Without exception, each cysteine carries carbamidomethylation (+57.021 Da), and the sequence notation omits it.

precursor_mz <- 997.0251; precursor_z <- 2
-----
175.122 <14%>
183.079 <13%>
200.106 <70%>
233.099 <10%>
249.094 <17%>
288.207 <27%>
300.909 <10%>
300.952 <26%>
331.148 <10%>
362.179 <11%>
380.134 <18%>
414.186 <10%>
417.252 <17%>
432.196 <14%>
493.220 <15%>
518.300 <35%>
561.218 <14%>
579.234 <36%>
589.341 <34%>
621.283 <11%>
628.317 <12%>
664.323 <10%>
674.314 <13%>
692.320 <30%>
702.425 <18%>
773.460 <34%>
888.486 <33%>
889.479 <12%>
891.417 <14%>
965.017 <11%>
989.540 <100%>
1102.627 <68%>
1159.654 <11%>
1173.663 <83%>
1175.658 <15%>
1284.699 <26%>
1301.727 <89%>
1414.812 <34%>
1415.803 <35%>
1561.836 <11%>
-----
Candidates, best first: {"AQMTM(ox)IQAITDALATELR": "firm"}
PTMs: oxidation on M5
Formula: C83H145N23O29S2
Explained intensity: 92%
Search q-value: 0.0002
Protein: Alpha-ketoacid dehydrogenase subunit beta (pdhB, A0A1D2LSI4)
Species: Brochothrix thermosphacta
Identified fragments: 175.122 (y(1)) | 288.207 (y(2)) | 417.252 (y(3)) | 518.300 (y(4)) | 589.341 (y(5)) | 702.425 (y(6)) | 773.460 (y(7)) | 888.486 (y(8)) | 989.540 (y(9)) | 1102.627 (y(10)) | 1173.663 (y(11)) | 1301.727 (y(12)) | 1414.812 (y(13)) | 1561.836 (y(14)) | 200.106 (b(2)) | 331.148 (b(3)) | 432.196 (b(4)) | 579.234 (b(5)) | 692.320 (b(6)) | 891.417 (b(8)) | 1284.699 (y(12)-NH3) | 183.079 (b(2)-NH3) | 414.186 (b(4)-H2O) | 561.218 (b(5)-H2O) | 628.317 (b(6)-CH4SO) | 674.314 (b(6)-H2O) | 664.323 (a(6)) | 965.017 (prec-CH4SO^2) | 233.099 (int MT) | 249.094 (int TM(ox)) | 362.179 (int TM(ox)I) | 380.134 (int MTM(ox)) | 493.220 (int MTM(ox)I) | 1415.803 (y(13) iso1)

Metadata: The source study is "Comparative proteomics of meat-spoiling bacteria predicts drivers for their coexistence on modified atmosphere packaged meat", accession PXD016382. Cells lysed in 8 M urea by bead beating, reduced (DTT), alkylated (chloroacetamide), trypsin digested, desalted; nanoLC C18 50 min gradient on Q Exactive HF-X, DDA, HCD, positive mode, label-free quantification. Experimental condition: material: bacterial cells; medium: meat simulation medium; time: exponential growth phase. Enzyme: trypsin. Fragment spectra were generated by HCD and measured on Q Exactive HF-X.